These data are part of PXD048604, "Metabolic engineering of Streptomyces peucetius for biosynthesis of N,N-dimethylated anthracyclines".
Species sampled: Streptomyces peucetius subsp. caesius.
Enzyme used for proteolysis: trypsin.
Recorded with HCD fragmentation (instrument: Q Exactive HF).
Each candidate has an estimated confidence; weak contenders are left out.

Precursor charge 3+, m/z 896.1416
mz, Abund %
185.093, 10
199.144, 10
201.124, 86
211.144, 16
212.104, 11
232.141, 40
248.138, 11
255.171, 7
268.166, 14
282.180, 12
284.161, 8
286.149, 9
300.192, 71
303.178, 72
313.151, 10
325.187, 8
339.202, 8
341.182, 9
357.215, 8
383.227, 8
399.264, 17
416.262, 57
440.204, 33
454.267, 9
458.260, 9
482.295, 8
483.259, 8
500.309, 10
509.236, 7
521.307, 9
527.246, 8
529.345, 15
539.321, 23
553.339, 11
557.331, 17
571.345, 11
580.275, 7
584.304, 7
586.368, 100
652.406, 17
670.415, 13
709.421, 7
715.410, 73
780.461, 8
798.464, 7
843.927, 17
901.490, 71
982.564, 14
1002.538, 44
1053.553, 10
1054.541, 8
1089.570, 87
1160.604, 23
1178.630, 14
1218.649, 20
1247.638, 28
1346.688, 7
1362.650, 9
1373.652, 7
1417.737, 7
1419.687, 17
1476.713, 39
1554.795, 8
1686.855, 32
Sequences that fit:
* TVVVTGIGATTPLGGDSASTWEGLIAGR: 99%
Mods: none; Error: +2.1 ppm; Matched intensity: 79%; Backbone bonds with an ion: 20 of 27; Source protein: 3-oxoacyl-[acyl-carrier-protein] synthase 2 (OGH68_10895, A0ABY6I6U0); Location: 7-34; Protein's organism: Streptomyces peucetius; Residues the ladder does not order: T1-V2, G8-T11, P12-L13, G15-D16, G27-R28
Fragment matches:
ion	m/z
int VV	199.144
b2	201.124
int PL	211.144
y2	232.141
int PLG	268.166
b3-H2O	282.180
y3-NH3	286.149
b3	300.192
y3	303.178
int PLGG	325.187
int VVTG	357.215
b4	399.264
y4	416.262
b5-H2O	482.295
b5	500.309
int PLGGDS	527.246
y5	529.345
b6-H2O	539.321
b6	557.331
y6	586.368
b7-H2O	652.406
b7	670.415
b8-H2O	709.421
y7	715.410
b9-H2O	780.461
y17(2+)	843.927
y8	901.490
b11-H2O	982.564
y9	1002.538
y10	1089.570
y11	1160.604
y12	1247.638
y14	1419.687
y15	1476.713
y17	1686.855